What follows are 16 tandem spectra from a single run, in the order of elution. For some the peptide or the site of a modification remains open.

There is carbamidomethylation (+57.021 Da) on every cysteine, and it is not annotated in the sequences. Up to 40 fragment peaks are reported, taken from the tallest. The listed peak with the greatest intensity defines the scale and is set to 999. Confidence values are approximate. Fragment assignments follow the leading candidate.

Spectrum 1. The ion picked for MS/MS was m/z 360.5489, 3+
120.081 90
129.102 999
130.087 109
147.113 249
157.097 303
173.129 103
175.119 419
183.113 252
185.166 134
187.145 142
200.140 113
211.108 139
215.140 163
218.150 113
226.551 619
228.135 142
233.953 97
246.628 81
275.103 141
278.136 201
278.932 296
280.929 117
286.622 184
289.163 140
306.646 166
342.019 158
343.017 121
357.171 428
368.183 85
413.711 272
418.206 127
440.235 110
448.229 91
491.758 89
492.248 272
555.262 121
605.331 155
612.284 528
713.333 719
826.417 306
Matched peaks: none made
First choice: unidentified
Precursor neutral mass: 1078.625 Da
A peptide near this m/z would explain some peaks: VGVLTGHENR (3+), giving 157.10: b_2 | 175.12: y_1 | 289.16: y_2 | 418.21: y_3 | 555.26: y_4 | 612.28: y_5 | 713.33: y_6 | 826.42: y_7

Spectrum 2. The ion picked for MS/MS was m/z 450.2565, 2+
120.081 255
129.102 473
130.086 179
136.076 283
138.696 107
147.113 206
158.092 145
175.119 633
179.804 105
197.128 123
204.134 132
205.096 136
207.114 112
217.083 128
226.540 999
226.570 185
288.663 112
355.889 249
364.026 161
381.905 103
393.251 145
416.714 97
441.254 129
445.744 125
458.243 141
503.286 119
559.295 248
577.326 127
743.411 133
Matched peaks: none made
First choice: no confident match
Precursor neutral mass: 898.498 Da

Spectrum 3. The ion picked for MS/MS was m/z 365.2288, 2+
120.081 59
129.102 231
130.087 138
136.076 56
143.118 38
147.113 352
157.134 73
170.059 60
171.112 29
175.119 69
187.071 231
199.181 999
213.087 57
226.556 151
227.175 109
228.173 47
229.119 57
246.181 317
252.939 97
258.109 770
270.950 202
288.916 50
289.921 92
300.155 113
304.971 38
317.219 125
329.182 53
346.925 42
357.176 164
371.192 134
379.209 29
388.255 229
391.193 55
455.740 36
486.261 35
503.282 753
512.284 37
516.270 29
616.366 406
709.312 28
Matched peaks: 147.11: y_1 +K | 246.18: y_2 +V | 317.22: y_3 +A | 388.26: y_4 +A | 503.28: y_5 +D | 616.37: y_6 +I | 227.18: b_2 +LI | 129.10: y_1-H2O | 130.09: y_1-NH3 | 228.17: y_2-H2O | 199.18: a_2 | 143.12: internal AV-CO | 171.11: internal AV | 187.07: internal DA | 229.12: internal ID | 258.11: internal DAA | 300.16: internal IDA | 357.18: internal DAAV | 371.19: internal IDAA
First choice: LIDAAVK
How sure: probable
Molecular formula: C33H60N8O10 | Matched intensity: 80% | Bond coverage: 6 of 6 | Precursor neutral mass: 728.443 Da

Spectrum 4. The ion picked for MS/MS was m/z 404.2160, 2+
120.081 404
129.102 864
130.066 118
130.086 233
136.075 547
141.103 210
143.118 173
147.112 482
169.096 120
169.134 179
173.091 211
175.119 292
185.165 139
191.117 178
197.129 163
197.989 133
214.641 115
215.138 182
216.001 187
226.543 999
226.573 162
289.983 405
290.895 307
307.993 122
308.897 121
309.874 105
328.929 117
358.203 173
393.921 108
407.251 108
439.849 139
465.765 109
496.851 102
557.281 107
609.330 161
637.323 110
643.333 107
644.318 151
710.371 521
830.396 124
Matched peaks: none made
First choice: unassigned
Precursor neutral mass: 806.417 Da

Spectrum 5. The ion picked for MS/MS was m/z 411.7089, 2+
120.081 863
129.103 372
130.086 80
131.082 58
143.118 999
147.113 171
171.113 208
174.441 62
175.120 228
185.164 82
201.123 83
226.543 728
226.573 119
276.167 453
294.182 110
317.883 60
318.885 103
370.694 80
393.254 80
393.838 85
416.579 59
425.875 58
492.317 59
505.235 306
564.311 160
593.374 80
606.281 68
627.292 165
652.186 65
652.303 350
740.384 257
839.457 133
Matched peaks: 175.12: y_1 +R | 276.17: y_2 +T | 505.24: y_5 +GGD | 652.30: y_6 +F | 171.11: b_2 +GI | 143.12: a_2 | 120.08: Imm-F
First choice: GIFGGDTR
How sure: possible
Precursor neutral mass: 821.403 Da

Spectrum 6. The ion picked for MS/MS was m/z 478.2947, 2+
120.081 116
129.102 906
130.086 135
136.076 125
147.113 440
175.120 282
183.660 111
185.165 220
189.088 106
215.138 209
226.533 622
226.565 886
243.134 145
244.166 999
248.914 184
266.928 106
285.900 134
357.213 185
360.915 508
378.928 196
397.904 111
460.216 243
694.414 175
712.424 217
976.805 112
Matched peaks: none made
First choice: unassigned
Precursor neutral mass: 954.575 Da

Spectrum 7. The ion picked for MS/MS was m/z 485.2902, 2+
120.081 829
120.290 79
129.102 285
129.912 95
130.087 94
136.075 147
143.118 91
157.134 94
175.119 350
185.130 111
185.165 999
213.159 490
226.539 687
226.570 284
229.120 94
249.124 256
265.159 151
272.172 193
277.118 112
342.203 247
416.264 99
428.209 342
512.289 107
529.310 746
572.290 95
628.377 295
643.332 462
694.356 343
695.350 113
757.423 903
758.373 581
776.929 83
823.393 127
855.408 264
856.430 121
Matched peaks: 175.12: y_1 +R | 529.31: y_5 | 265.16: y_5²⁺ | 628.38: y_6 +V | 757.42: y_7 +E | 213.16: b_2 +LV | 342.20: b_3 +E | 512.29: y_5-NH3 | 185.17: a_2 | 229.12: internal VE
First choice: LVEVPTGVR
How sure: likely
Precursor neutral mass: 968.566 Da

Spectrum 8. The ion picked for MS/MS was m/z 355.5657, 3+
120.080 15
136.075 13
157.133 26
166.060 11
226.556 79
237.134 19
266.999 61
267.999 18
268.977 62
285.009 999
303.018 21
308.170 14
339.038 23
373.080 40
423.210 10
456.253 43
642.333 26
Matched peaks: none made
First choice: unknown
Precursor neutral mass: 1063.675 Da

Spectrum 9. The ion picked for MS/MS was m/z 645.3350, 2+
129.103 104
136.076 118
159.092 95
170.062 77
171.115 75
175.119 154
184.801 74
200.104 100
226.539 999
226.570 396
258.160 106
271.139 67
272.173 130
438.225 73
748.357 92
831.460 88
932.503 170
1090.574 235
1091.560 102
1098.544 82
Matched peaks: none made
First choice: no reliable match
Precursor neutral mass: 1288.655 Da

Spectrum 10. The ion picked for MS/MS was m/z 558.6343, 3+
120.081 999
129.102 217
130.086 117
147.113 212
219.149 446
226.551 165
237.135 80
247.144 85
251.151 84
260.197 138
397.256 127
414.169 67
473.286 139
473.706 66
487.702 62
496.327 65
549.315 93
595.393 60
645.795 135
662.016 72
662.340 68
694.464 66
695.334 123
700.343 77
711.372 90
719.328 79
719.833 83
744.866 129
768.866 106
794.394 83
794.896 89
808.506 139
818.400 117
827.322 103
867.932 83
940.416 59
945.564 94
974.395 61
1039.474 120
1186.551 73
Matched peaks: none made
First choice: unidentified
Precursor neutral mass: 1672.881 Da

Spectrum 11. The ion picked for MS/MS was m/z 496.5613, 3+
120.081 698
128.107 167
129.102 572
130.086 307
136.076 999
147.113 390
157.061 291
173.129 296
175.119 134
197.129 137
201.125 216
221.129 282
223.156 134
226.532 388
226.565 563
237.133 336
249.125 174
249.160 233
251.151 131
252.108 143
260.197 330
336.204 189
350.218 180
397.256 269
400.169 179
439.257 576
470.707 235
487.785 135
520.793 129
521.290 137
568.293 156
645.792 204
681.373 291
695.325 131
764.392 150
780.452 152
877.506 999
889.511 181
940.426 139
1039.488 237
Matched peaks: none made
First choice: unidentified
Precursor neutral mass: 1486.662 Da

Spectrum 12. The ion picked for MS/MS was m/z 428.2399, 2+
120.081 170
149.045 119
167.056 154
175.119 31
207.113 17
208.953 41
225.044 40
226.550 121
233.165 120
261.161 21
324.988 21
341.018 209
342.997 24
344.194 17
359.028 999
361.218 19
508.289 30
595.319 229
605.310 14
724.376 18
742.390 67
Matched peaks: 175.12: y_1 +R | 361.22: y_3 +SV | 508.29: y_4 +F | 595.32: y_5 +S | 742.39: y_6 +F | 261.16: b_2 +LF | 344.19: y_3-NH3 | 724.38: y_6-H2O | 233.17: a_2 | 120.08: Imm-F
First choice: LFSFSVR
How sure: probable
Molecular formula: C41H62N10O10 | Matched intensity: 29% | Bond coverage: 5 of 6 | Precursor neutral mass: 854.465 Da

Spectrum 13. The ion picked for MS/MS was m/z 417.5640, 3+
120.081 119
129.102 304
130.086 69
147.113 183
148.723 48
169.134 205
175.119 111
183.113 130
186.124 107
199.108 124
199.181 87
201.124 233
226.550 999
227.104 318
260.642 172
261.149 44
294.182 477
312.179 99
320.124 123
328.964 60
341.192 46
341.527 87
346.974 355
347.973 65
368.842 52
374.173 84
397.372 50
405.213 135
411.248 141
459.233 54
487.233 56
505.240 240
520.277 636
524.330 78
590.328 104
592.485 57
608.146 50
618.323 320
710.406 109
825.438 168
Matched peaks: 147.11: y_1 +K | 294.18: y_2 +F | 520.28: y_4 +PE | 260.64: y_4²⁺ | 186.12: b_2 +GK | 505.24: b_5 +GFD | 618.32: b_6 +I | 129.10: y_1-H2O | 130.09: y_1-NH3 | 405.21: y_3-H2O | 487.23: b_5-H2O | 590.33: a_6 | 320.12: internal GFD | 374.17: internal PEF | 120.08: Imm-F
First choice: GKGFDIIPEFK
How sure: confident
Molecular formula: C60H91N13O16 | Matched intensity: 45% | Bond coverage: 6 of 10 | Precursor neutral mass: 1249.670 Da

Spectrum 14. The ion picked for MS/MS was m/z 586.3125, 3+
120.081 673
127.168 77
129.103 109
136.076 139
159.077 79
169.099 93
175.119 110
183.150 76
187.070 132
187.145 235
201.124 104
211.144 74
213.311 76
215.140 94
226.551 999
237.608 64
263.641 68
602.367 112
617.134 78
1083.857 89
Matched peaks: none made
First choice: no reliable match
Precursor neutral mass: 1755.916 Da

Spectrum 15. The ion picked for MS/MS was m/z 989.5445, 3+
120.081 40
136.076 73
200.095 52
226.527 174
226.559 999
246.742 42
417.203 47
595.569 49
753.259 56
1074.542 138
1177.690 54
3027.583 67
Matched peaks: 1074.54: y_10 | 1177.69: b_11 | 120.08: Imm-F
First choice: LVAVNNPDKIIFVGEALVGNEAVDQLTK
How sure: possible
Precursor neutral mass: 2965.612 Da

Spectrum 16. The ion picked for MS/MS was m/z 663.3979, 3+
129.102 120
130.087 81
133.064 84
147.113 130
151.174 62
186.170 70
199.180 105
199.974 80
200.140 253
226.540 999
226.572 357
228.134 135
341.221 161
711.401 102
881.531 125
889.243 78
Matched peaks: 147.11: y_1 +K | 711.40: y_12²⁺ | 228.13: b_2 +NL | 341.22: b_3 +L | 129.10: y_1-H2O | 130.09: y_1-NH3 | 200.14: a_2
First choice: NLLLLGEDRYLTTLLLK
How sure: probable
Molecular formula: C92H158N22O26 | Matched intensity: 33% | Bond coverage: 4 of 16 | Precursor neutral mass: 1987.172 Da

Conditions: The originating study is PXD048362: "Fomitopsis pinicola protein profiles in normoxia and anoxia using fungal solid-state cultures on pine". The sample is from Fomitopsis pinicola. The enzyme used for digestion was trypsin. The peptides were measured on Orbitrap Exploris 480.